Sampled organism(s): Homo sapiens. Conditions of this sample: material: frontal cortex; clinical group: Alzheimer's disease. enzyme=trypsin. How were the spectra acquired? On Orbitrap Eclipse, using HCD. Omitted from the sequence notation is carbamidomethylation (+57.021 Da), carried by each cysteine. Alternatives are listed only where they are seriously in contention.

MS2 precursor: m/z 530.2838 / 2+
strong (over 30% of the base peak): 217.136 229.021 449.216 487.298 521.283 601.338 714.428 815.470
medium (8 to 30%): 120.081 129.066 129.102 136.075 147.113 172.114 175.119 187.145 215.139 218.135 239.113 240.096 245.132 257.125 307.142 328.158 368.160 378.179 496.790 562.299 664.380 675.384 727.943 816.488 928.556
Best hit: QQQLLAACK - 0.99
Mods: only the fixed ones
Mass error: -1.1 ppm
Explained intensity: 33%
Protein match: Arf-GAP with GTPase, ANK repeat and PH domain-containing protein 2 (AGAP2, Q99490)
Residues: 572-580
Neutral mass: 1058.553 Da
Stretches of unproven order: none
Assigned peaks:
ion	m/z
parent-H2O 2+	521.283
y4	449.216
y1-H2O	129.102
y2	307.142
y5	562.299
b3-NH3	368.160
y3	378.179
b6-H2O	664.380
y1	147.113
b2-NH3	240.096
b2-H2O	239.113
y6	675.384
b2	257.125
Probably co-isolated: MLTINPSKR/2 at m/z 530.30, with y1 175.119, b2 245.132, y4 487.298, y5 601.338, y6 714.428, y7 815.470, y8 928.556